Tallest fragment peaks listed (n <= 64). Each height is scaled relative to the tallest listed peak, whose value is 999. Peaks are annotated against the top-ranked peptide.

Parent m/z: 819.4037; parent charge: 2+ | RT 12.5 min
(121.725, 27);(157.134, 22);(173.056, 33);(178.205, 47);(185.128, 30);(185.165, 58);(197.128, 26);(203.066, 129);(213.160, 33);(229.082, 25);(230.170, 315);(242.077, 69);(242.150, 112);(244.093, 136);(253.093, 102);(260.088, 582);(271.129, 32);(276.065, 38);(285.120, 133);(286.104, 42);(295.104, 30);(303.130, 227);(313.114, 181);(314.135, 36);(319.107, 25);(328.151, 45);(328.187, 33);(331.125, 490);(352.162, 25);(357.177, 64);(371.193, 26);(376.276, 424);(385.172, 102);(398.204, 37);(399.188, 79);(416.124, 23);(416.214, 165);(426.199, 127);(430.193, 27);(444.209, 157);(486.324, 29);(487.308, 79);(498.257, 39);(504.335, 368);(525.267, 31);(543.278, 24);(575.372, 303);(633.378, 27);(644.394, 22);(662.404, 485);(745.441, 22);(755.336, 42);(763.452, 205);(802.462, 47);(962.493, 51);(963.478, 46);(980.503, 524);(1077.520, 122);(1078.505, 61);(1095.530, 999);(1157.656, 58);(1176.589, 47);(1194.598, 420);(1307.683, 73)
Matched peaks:
376.276	y1
504.335	y2
575.372	y3
662.404	y4
763.452	y5
980.503	y7
1095.530	y8
1194.598	y9
1307.683	y10
203.066	b2
260.088	b3
331.125	b4
444.209	b5
543.278	b6
486.324	y2-H2O
487.308	y2-NH3
644.394	y4-H2O
745.441	y5-H2O
802.462	y6-H2O
962.493	y7-H2O
963.478	y7-NH3
1077.520	y8-H2O
1078.505	y8-NH3
1176.589	y9-H2O
242.077	b3-H2O
313.114	b4-H2O
426.199	b5-H2O
525.267	b6-H2O
303.130	a4
416.214	a5
157.134	int AL-CO
173.056	int DG
185.128	int AL
185.165	int LV-CO
213.160	int LV
242.150	int GAL
244.093	int DGA
276.065	int DC[+57.0215]
319.107	int C[+57.0215]GT
328.187	int LVD
357.177	int DGAL
230.170	cleaved tag
Suggested sequence: SDGALVDC[+57.0215]GTSAQK[+229.1629] (0.99)
Molecular formula: C63[13C]4H113N18[15N]O26S | Theoretical neutral mass: 1636.7929 Da | Error: -0.1 ppm | Matched intensity: 88% | Bonds covered: 11 of 13 | Residues the ladder does not order: S1-D2, C8-G9

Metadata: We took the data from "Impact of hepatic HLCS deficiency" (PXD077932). Taxon: Mus musculus. Conditions of this sample: run type: fraction series; material: liver; genotype: Hlcs floxed; time: 24 h fasted; tmt mix: eGFP-injected control and iCre-injected Hlcs liver knockout; fraction: 1. Peptides were produced with trypsin as the protease. Mass spectrometer Orbitrap Fusion Lumos, fragmentation HCD.